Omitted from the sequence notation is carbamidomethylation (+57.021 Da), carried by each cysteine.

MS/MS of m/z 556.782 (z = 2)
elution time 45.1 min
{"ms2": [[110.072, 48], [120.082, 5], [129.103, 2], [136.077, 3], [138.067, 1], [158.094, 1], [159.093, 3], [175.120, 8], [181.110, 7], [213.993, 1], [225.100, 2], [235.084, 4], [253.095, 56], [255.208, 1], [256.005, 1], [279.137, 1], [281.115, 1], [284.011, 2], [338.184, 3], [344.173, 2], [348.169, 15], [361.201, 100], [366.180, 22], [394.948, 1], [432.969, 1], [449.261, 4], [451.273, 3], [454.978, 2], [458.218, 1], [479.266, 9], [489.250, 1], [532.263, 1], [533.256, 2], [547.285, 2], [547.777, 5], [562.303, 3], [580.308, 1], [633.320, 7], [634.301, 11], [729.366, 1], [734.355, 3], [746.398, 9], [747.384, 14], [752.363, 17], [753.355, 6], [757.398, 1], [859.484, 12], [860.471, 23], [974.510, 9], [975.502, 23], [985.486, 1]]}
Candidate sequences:
1. HDILTGN[Deamidated]WR, probability 0.99
Modifications: deamidation on N7 | Calculated mass: 1111.5411 Da | Bonds covered: 7 of 8 | Species: Homo sapiens | Order not shown by the fragments: G6-N7
Peak assignments: 110.072 [imm H], 158.094 [y1-NH3+], 159.093 [imm W], 175.120 [y1+], 225.100 [a2+], 235.084 [b2-H2O+], 253.095 [b2+], 338.184 [a3+], 344.173 [y2-NH3+], 348.169 [b3-H2O+], 361.201 [y2+], 366.180 [b3+], 451.273 [a4+], 458.218 [y3-H2O+], 479.266 [b4+], 533.256 [y4+], 547.777 [p-H2O++], 562.303 [b5-H2O+], 580.308 [b5+], 634.301 [y5+], 729.366 [y6-H2O+], 734.355 [b7-H2O+], 747.384 [y6+], 752.363 [b7+], 860.471 [y7+], 975.502 [y8+]

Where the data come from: Source organism: Homo sapiens. For digestion, trypsin was used. Tandem mass spectra were obtained by HCD.